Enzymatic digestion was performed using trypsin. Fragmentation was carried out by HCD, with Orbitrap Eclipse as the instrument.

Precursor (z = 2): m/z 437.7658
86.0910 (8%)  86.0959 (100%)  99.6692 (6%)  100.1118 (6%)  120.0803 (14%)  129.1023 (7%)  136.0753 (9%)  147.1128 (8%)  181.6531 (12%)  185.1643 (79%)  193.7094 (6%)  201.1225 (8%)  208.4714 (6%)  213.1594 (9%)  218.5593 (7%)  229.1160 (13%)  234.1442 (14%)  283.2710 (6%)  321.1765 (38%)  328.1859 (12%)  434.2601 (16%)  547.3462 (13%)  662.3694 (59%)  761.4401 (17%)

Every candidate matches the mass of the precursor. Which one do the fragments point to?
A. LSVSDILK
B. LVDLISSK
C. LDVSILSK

B
Totals of matched b and y ions: 3 for A, 9 for B and 6 for C.

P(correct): 0.95
Labelled peaks:
imm(L/I)	86.0959
y(1)-H2O	129.1023
y(1)	147.1128
a(2)	185.1643
int IS	201.1225
b(2)	213.1594
int DL	229.1160
y(2)	234.1442
y(3)	321.1765
b(3)	328.1859
y(4)	434.2601
y(5)	547.3462
y(6)	662.3694
y(7)	761.4401